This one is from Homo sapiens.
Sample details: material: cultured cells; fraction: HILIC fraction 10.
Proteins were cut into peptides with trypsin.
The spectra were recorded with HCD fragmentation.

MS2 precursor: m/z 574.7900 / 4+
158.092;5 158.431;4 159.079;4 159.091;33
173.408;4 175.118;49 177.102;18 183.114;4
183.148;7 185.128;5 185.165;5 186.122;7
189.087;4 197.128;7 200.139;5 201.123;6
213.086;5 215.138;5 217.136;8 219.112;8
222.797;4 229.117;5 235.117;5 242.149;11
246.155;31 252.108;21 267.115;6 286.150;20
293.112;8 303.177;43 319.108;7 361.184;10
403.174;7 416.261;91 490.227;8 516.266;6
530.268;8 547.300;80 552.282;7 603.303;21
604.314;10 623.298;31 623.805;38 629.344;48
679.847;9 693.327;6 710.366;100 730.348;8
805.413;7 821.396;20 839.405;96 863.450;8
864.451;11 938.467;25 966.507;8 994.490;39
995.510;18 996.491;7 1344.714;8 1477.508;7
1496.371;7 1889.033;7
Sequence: MDRLLPHMHNIVEYMLQR, probability 0.90
Modifications: none
Theoretical neutral mass: 2295.1439 Da
Precursor error: -5.6 ppm
Explained intensity: 72%
Source protein: Transportin-1 (TNPO1, Q92973)
Assignments: y1 = 175.118, y2 = 303.177, y3 = 416.261, y4 = 547.300, y5 = 710.366, y6 = 839.405, y7 = 938.467, b3 = 403.174, b4 = 516.266, b5 = 629.344, b7 = 863.450, b8 = 994.490, b10++ = 623.298, b11++ = 679.847, y1-NH3 = 158.092, y2-NH3 = 286.150, y4-NH3 = 530.268, y5-NH3 = 693.327, y6-H2O = 821.396, internal VE-CO = 201.123, internal VE = 229.117, internal PH = 235.117, internal LQ = 242.149, internal HN = 252.108, internal EY = 293.112, internal PHMHNI = 730.348, b10++ M+1 = 623.805